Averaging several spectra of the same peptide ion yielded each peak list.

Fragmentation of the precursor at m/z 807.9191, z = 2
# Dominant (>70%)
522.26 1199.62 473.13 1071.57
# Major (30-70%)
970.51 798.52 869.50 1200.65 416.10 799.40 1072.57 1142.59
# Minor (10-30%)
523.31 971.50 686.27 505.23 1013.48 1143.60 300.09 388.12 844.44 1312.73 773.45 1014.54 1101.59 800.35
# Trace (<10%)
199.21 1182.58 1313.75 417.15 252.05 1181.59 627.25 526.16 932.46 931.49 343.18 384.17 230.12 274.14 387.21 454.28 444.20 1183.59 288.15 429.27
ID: (+42.01)-MELGATTALYPLHR (confidence 0.99)
Molecular formula: C72H115N19O21S
Stretches of unproven order: M1-E2, L9-Y10, P11-R14
Fragment annotation:
522.26: y4+
1199.62: y11+
473.13: b4+
1071.57: y9+
970.51: y8+
798.52: y6+
869.50: y7+
1200.65: y11+ M+1
416.10: b3+
1072.57: y9+ M+1
1142.59: y10+
523.31: y4+ M+1
971.50: y8+ M+1
505.23: y4-NH3+
1143.60: y10+ M+1
388.12: a3+
1312.73: y12+
1182.58: y11-NH3+
1313.75: y12+ M+1
417.15: b3+ M+1
1181.59: y11-H2O+
627.25: b6-H2O+
526.16: b5-H2O+
1183.59: y11-NH3+ M+1

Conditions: Taxonomy: Zea mays. The data were collected using HCD fragmentation. Low-resolution MS/MS; allow 0.5 m/z on fragment masses.